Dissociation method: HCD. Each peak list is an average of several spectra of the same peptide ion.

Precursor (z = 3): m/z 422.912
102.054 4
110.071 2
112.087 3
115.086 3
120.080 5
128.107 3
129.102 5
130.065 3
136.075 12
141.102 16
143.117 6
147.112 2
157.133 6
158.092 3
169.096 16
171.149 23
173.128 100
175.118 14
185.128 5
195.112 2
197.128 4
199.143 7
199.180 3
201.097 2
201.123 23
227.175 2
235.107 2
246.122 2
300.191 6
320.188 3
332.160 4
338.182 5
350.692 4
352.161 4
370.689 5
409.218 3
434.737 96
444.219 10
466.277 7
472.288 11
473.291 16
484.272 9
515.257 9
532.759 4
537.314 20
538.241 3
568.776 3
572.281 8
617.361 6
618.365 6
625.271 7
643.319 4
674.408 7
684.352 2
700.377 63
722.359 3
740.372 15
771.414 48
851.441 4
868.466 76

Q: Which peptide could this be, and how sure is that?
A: SLVVPAYAYRK, confident

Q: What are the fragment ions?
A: 112.087 [imm(R-NH3)]; 129.102 [y1-H2O+]; 136.075 [imm(Y)]; 141.102 [int PA-CO]; 147.112 [y1+]; 169.096 [int PA]; 171.149 [int VV-CO]; 173.128 [a2+]; 197.128 [int VP]; 199.143 [int VV]; 201.123 [b2+]; 235.107 [int AY]; 300.191 [b3+]; 332.160 [int PAY]; 350.692 [y5++]; 434.737 [y7++]; 466.277 [y3+]; 484.272 [y8++]; 537.314 [y4+]; 700.377 [y5+]; 722.359 [int PAYAYR]; 771.414 [y6+]; 851.441 [y7-NH3+]; 868.466 [y7+]

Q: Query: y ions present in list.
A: y1, y3, y4, y5, y6, y7 and y8.